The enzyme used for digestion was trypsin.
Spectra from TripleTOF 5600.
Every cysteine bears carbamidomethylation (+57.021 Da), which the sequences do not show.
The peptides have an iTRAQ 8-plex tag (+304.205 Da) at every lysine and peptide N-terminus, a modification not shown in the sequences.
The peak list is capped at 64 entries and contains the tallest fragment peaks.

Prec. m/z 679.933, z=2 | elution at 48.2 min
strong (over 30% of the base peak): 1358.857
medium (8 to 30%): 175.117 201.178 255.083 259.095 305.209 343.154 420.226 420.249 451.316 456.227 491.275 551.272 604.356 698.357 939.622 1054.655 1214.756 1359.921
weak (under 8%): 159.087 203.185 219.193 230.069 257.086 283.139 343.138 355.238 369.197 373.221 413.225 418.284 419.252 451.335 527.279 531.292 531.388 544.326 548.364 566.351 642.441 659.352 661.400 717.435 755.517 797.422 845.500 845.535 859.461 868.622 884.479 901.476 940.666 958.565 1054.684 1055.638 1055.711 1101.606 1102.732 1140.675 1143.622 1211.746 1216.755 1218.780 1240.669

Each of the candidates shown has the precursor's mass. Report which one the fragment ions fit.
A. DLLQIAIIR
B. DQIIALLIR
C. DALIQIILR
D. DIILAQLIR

DALIQIILR, option C. Ion matches (b and y): 2 for A, 3 for B, 8 for C and 2 for D.

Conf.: 0.98
Annotation:
| m/z | ion |
|---|---|
| 1358.857 | precursor |
| 939.622 | y8 |
| 1054.655 | b7-NH3 |
| 175.117 | y1 |
| 604.356 | b3 |
| 491.275 | b2 |
| 305.209 | intact tag |
| 958.565 | b6 |
| 845.500 | b5 |
| 755.517 | y6 |
| 642.441 | y5 |
| 717.435 | b4 |